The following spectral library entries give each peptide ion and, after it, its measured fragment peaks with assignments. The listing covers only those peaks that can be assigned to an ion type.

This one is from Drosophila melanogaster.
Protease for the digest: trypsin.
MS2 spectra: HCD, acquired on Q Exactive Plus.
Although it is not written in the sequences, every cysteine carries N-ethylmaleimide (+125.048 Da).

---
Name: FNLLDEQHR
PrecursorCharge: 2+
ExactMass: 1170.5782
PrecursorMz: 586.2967
mz: [84.0450,86.0971,87.0560,88.0400,101.0715,102.0555,110.0717,112.0874,120.0811,175.1192,234.1238,245.0924,262.1187,312.1777,341.2189,375.2033,455.7432,512.7626,569.2824,577.7841,667.2830,684.3065,780.3668,797.3891,910.4721]
rel: [141,999,52,47,81,93,196,32,452,322,46,61,386,27,134,111,86,45,117,71,28,261,37,276,165]
ann: ["imm. E-H2O","imm. L/I","imm. N","imm. D","imm. Q","imm. E","imm. H","imm. R-NH3","imm. F","y1+","a2+","b2-NH3+","b2+","y2+","internal NLL","b3+","y7++","y8++","y4+","p-NH3++","y5-NH3+","y5+","y6-NH3+","y6+","y7+"]
Reliability: 99%